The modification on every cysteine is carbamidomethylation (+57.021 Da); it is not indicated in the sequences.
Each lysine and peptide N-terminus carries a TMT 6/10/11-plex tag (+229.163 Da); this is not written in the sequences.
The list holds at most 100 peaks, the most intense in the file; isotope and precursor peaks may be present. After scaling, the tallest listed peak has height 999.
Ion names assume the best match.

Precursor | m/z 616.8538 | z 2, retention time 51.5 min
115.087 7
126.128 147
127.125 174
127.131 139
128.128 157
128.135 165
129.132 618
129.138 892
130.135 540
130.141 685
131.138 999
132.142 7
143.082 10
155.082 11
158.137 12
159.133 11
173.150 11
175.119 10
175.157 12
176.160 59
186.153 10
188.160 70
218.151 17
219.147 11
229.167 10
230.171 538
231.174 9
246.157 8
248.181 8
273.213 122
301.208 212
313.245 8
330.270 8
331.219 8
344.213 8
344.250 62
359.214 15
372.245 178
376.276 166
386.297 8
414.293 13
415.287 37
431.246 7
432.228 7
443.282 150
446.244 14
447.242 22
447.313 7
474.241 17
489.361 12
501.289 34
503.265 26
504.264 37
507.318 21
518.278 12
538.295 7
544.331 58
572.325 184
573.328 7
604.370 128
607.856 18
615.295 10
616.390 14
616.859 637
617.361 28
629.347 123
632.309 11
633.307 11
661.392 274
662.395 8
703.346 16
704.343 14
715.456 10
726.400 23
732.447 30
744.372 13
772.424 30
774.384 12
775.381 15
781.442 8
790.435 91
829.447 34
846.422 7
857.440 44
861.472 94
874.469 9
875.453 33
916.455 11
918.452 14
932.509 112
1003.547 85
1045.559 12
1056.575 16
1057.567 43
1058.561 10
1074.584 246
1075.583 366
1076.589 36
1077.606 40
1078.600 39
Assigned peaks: 115.087 is int AA-CO | 126.128 is tag reporter | 127.125 is tag reporter | 127.131 is tag reporter | 128.128 is tag reporter | 128.135 is tag reporter | 129.132 is tag reporter | 129.138 is tag reporter | 130.135 is tag reporter | 130.141 is tag reporter | 131.138 is tag reporter | 132.142 is tag reporter isotope | 143.082 is int AA | 155.082 is int GP | 230.171 is tag ion | 231.174 is tag ion isotope | 273.213 is a1 | 301.208 is b1 | 344.250 is a2 | 372.245 is b2 | 376.276 is y1 | 415.287 is a3 | 443.282 is b3 | 507.318 is y2 | 544.331 is a4 | 572.325 is b4 | 573.328 is b4 isotope | 604.370 is y3 | 607.856 is precursor-H2O²⁺ | 616.859 is precursor²⁺ | 617.361 is precursor²⁺ isotope | 629.347 is b5 | 661.392 is y4 | 662.395 is y4 isotope | 726.400 is b6 | 772.424 is y5-H2O | 790.435 is y5 | 829.447 is a7 | 857.440 is b7 | 861.472 is y6 | 932.509 is y7
Sequence: AAAEGPMK
Estimated probability: 99%
Could also be: none
PTMs: only the fixed ones
Precursor mass error: -5.7 ppm
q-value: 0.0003
Protein match: Glyceraldehyde-3-phosphate dehydrogenase 1 (TDH1, P00360)
Location: 262-269
Taxon: Saccharomyces cerevisiae
Order not shown by the fragments: none

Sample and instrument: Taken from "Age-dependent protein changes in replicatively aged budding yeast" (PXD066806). The analysed material came from Saccharomyces cerevisiae. Conditions of this sample: strain: BY4743 (diploid); material: isolated nuclei. Digestion enzyme: trypsin. The data come from Q Exactive.